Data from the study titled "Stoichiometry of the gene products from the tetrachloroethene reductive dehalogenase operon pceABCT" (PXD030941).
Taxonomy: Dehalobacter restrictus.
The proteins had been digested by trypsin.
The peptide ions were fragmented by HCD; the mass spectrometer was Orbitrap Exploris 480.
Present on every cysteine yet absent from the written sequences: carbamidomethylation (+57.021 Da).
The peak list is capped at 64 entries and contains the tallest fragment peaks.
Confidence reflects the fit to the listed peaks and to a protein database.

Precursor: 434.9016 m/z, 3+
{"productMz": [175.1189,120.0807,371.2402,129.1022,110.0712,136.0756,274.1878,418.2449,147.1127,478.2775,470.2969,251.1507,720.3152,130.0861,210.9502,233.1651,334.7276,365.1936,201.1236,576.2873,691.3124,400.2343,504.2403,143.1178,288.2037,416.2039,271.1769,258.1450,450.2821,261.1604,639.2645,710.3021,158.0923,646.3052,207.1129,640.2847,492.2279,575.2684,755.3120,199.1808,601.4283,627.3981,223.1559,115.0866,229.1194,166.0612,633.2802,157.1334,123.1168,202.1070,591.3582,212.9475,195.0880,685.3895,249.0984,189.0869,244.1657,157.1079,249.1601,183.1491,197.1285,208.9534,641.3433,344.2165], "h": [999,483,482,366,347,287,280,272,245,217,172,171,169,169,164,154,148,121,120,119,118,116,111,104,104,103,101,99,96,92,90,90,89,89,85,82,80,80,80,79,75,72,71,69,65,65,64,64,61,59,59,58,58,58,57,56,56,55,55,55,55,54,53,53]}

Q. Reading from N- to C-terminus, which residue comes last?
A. Arginine [R].

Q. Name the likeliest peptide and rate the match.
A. {"KEVLISEDDVR": "secure"}

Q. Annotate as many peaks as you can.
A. 175.1189 is y1, 274.1878 is y2, 504.2403 is y4, 633.2802 is y5, 720.3152 is y6, 258.1450 is b2, 470.2969 is b4, 400.2343 is b7(2+), 157.1079 is y1-18, 158.0923 is y1-17

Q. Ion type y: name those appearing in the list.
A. y1, y2, y4, y5 and y6.

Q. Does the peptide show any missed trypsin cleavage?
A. The enzyme failed to cut after K1, giving a count of 1.